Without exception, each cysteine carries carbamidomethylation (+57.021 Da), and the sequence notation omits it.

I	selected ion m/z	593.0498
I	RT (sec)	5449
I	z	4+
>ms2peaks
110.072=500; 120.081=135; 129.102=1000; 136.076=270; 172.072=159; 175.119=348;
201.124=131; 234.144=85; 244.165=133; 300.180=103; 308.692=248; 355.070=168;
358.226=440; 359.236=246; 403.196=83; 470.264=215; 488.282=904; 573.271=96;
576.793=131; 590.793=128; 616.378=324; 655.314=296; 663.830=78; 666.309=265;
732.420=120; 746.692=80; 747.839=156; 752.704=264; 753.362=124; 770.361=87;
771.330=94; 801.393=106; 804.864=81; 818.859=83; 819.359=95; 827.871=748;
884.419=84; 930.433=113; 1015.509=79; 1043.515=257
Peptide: LGLMRDDT(fo)LHETEDVKEAIR [likely, 65%]; else (fo)-LGLMRDDTLHETEDVKEAIR [long shot, 25%]
Localization is not certain.
Protein: Cytochrome b-c1 complex subunit 7 (Uqcrb, Q9D855); Species: Mus musculus
Peak annotations under the best match:
175.119 y(1)
359.236 y(3)
488.282 y(4)
616.378 y(5)
308.692 y(5)^2
358.226 y(6)^2
663.830 y(11)^2
752.704 y(19)^3
801.393 b(7)
930.433 b(8)
1043.515 b(9)
590.793 b(10)^2
655.314 b(11)^2
770.361 b(13)^2
827.871 b(14)^2
300.180 y(5)-NH3^2
818.859 b(14)-H2O^2
819.359 b(14)-NH3^2
110.072 Imm-H

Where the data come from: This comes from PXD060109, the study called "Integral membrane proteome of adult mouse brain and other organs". The specimen is from Mus musculus. Experimental condition: genotype: wild type; material: heart; extract: integral membrane fraction (carbonate-extracted); time: adult. Digestion enzyme: trypsin.